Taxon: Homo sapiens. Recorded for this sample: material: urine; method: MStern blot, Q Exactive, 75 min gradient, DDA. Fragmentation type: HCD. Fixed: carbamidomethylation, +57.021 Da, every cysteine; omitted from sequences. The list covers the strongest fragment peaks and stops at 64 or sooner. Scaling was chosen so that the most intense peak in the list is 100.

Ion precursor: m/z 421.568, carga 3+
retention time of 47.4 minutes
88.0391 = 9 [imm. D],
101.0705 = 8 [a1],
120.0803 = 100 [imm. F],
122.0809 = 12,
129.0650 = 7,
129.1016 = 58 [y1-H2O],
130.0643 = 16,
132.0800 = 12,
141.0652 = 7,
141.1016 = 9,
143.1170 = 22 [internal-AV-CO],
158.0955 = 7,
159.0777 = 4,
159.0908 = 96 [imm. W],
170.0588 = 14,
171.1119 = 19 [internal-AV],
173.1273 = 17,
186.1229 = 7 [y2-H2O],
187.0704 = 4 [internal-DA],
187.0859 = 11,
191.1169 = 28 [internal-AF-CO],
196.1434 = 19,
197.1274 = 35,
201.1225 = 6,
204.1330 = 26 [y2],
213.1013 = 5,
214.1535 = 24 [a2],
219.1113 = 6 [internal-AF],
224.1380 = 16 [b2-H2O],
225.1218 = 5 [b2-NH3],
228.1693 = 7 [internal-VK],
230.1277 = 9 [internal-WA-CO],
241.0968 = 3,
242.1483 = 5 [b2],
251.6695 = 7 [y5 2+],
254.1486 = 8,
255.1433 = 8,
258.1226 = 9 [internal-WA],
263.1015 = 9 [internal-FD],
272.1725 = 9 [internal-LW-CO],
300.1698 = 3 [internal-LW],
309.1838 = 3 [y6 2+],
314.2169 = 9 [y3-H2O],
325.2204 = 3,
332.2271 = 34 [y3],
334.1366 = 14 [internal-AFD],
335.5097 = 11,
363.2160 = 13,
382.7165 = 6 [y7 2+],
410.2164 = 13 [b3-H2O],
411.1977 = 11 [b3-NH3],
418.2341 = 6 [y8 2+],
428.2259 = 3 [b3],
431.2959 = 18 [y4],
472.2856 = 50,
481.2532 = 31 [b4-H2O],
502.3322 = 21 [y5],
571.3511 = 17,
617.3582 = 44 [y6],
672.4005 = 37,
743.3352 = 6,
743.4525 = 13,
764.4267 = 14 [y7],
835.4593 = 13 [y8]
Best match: QLWAFDAVKGK, probability 0.99
Explained intensity: 67%; Protein match: Protein AMBP (AMBP, P02760); Protein positions: 301-311; Organism: Homo sapiens